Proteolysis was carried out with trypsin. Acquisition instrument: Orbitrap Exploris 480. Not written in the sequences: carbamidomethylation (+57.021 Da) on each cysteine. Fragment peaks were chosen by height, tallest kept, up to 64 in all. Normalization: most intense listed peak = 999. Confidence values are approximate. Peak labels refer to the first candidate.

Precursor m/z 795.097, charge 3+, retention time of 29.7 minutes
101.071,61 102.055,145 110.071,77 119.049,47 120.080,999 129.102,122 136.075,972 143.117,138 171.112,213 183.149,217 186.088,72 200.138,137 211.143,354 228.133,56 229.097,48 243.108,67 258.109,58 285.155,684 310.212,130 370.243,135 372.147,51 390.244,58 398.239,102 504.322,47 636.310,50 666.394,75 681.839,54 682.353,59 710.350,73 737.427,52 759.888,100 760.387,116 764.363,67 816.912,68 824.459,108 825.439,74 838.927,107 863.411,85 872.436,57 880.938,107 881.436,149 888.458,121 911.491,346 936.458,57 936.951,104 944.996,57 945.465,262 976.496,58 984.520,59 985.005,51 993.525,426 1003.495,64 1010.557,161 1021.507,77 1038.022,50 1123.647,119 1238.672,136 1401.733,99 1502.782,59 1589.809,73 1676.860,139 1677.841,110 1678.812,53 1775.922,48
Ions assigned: 390.244 -> y_3 +SRK | 666.394 -> y_5 +YI | 737.427 -> y_6 +A | 824.459 -> y_7 +S | 911.491 -> y_8 +S | 1010.557 -> y_9 +V | 1123.647 -> y_10 +L | 1238.672 -> y_11 +D | 1401.733 -> y_12 +Y | 1502.782 -> y_13 +T | 1589.809 -> y_14 +S | 838.927 -> y_15²⁺ +S | 1775.922 -> y_16 +V | 888.458 -> y_16²⁺ | 944.996 -> y_17²⁺ +L | 993.525 -> y_18²⁺ +P | 171.112 -> b_2 +VA | 285.155 -> b_3 +N | 398.239 -> b_4 +L | 129.102 -> y_1-H2O | 984.520 -> y_18-H2O²⁺ | 985.005 -> y_18-NH3²⁺ | 143.117 -> a_2 | 370.243 -> a_4 | 183.149 -> int LP-CO | 186.088 -> int AN | 200.138 -> int NL-CO | 211.143 -> int LP | 228.133 -> int NL | 310.212 -> int PLV | 136.075 -> imm(Y)
Peptide: VANLPLVSSTYDLVSSAYISRK
Confidence: 99%
Not ruled out: none
PTMs: none
Calculated monoisotopic mass: 2382.2795 Da
Residues the ladder does not order: V1-A2, Y18-I19, S20-K22